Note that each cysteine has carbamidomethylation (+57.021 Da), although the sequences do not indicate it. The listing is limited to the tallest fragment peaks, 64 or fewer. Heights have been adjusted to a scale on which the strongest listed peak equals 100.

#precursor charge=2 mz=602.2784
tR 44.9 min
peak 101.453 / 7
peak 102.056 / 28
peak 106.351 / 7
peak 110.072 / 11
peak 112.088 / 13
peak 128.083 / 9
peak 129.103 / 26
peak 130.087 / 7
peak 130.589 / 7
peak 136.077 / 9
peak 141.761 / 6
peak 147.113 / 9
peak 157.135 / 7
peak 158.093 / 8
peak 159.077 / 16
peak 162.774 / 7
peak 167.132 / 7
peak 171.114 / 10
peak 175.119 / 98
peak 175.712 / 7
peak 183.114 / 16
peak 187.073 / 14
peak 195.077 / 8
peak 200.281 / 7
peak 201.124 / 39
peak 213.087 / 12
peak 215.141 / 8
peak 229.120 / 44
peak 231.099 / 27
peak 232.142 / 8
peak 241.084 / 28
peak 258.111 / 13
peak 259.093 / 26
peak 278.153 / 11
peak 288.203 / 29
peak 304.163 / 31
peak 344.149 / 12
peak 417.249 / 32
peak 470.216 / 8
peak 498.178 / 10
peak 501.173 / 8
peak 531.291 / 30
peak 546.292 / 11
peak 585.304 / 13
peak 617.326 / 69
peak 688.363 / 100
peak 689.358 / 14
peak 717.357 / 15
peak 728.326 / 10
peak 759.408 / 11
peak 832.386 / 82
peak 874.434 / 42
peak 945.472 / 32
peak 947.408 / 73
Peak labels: 175.119 y1+ +R | 288.203 y2+ +I | 417.249 y3+ +E | 546.292 y4+ +E | 617.326 y5+ +A | 688.363 y6+ +A | 759.408 y7+ +A | 874.434 y8+ +N[+0.9840] | 945.472 y9+ +A | 259.093 b2+ +EE | 158.093 y1-NH3+ | 241.084 b2-H2O+ | 498.178 b5-H2O+ | 102.056 a1+ | 231.099 a2+ | 159.077 internal AN[+0.9840]-CO | 187.073 internal AN[+0.9840] | 258.111 internal AN[+0.9840]A | 112.088 immonium R-NH3
Assignment: EEAN[+0.9840]AAAEEIR (strong, 90%)
Mods: deamidation on N4; Elemental formula: C48H78N14O22; Precursor error: +0.6 ppm; Bonds covered: 9 of 10; Measured neutral mass: 1202.542 Da

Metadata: The sample was obtained from Homo sapiens. Sample conditions: method: Q Exactive, LC-MS/MS. Digestion: trypsin. Fragmentation: HCD.